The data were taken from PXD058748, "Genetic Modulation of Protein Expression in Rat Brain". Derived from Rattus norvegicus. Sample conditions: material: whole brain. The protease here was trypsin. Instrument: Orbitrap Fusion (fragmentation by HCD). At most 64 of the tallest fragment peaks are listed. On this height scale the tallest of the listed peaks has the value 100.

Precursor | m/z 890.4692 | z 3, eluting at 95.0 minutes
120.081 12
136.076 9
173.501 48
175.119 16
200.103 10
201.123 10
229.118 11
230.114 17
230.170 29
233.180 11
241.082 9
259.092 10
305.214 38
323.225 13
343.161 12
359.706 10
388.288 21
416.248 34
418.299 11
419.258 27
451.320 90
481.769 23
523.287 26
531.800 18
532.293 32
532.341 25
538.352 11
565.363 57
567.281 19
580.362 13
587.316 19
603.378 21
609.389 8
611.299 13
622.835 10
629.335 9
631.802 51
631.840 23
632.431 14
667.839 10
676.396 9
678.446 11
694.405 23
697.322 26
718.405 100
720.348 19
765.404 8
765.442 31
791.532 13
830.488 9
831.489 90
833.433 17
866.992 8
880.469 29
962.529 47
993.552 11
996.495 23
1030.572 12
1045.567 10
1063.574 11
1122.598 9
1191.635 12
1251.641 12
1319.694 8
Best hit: [+304.2071]-NIADLMTQAGVEELDAENK[+304.2071]
Conf.: near certain
Modifications: a TMTpro tag on the N-terminus and a TMTpro tag on K19
Mass error: -0.6 ppm
From protein: Heat shock factor-binding protein 1 (Hsbp1, Q8K3X8)
Position in protein: 51-69
Protein's organism: Rattus norvegicus
Measured neutral mass: 2668.386 Da
Stretches of unproven order: A9-G10
Fragment matches: 200.103 QA internal | 201.123 DL-CO internal | 229.118 DL internal | 230.114 TQ internal | 241.082 EE-H2O internal | 259.092 EE internal | 305.214 cleaved tag | 419.258 b1 | 451.320 y1 | 532.341 b2 | 565.363 y2 | 603.378 b3 | 676.396 y3-H2O | 694.405 y3 | 718.405 b4 | 765.442 y4 | 831.489 b5 | 880.469 y5 | 962.529 b6 | 993.552 y6 | 1045.567 b7-H2O | 1063.574 b7 | 1122.598 y7 | 1191.635 b8 | 1251.641 y8 | 1319.694 b10